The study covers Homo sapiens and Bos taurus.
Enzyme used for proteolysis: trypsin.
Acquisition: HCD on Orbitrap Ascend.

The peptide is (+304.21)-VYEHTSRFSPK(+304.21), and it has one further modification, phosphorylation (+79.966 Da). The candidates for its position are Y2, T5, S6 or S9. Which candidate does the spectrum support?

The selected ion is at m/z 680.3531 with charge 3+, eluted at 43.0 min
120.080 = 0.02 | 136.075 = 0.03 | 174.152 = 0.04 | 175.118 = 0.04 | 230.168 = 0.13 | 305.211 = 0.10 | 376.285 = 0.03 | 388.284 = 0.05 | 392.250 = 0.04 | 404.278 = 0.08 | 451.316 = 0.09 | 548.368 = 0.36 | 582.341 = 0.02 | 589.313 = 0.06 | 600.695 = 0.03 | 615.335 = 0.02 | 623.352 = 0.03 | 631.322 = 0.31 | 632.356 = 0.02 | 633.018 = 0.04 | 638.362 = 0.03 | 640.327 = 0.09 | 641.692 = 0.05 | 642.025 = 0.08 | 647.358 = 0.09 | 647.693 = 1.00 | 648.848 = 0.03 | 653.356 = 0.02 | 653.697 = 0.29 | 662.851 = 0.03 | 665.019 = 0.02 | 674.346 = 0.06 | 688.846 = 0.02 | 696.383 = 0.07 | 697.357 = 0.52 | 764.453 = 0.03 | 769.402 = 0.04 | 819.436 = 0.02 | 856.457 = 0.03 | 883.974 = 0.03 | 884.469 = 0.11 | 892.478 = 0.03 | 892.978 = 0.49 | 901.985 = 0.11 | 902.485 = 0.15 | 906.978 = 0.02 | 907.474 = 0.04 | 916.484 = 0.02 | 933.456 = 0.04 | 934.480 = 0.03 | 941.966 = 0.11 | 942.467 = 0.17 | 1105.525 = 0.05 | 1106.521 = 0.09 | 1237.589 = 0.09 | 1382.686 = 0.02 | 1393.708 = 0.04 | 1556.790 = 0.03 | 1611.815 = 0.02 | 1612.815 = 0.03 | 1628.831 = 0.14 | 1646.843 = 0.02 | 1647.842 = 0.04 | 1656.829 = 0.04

The site that agrees with b7^2 at 589.313 and b8^2 at 662.851 is S9 and not S6. Ion(s) b7^2 at 589.313, b8^2 at 662.851 and b5 at 934.480: match for S9, no match for T5. The modification must be on S9, not on Y2, to fit b7^2 at 589.313, b8^2 at 662.851 and b3 at 696.383. The residue carrying it is S9: (+304.21)-VYEHTSRFS(+79.97)PK(+304.21).

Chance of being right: 0.99
Annotated peaks:
120.080	F immonium
136.075	Y immonium
305.211	cleaved tag
376.285	a1
404.278	b1
451.316	y1
548.368	y2
589.313	b7^2
623.352	y8-98^2
647.693	precursor-98^3
662.851	b8^2
674.346	precursor-18^3
696.383	b3
697.357	y3-18
764.453	y4-98
769.402	y10-98^2
916.484	b5-18
934.480	b5
1393.708	b9-98